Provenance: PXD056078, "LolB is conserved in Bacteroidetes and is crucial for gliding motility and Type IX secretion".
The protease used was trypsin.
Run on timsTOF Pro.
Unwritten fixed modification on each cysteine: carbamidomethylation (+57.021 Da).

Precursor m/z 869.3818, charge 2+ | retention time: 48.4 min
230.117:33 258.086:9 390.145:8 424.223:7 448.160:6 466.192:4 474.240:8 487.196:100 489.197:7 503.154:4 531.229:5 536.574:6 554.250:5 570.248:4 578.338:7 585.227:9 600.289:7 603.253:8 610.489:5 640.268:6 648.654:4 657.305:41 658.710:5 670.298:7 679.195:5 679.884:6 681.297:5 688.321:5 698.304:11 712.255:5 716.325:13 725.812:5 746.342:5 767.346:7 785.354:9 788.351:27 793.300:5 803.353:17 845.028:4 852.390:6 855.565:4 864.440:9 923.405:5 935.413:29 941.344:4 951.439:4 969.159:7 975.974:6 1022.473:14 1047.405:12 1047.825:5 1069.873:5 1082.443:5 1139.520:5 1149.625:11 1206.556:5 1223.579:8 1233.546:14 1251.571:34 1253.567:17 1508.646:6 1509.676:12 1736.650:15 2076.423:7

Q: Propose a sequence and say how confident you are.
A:
* GGTDGSQLSFMGLPCPN 99%

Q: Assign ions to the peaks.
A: 487.196 (y4); 657.305 (y6); 1251.571 (b13); 230.117 (y2); 935.413 (y8); 788.351 (y7); 803.353 (b9); 1233.546 (b13-18); 716.325 (b8); 698.304 (b8-18); 585.227 (b7-18); 785.354 (b9-18); 390.145 (y3); 1223.579 (a13); 600.289 (y5); 640.268 (y6-17); 1508.646 (b15)

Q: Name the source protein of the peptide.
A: Peptidase T (pepT, A0A1M5PV13), residues 359 to 375.

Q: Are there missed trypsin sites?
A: It has none.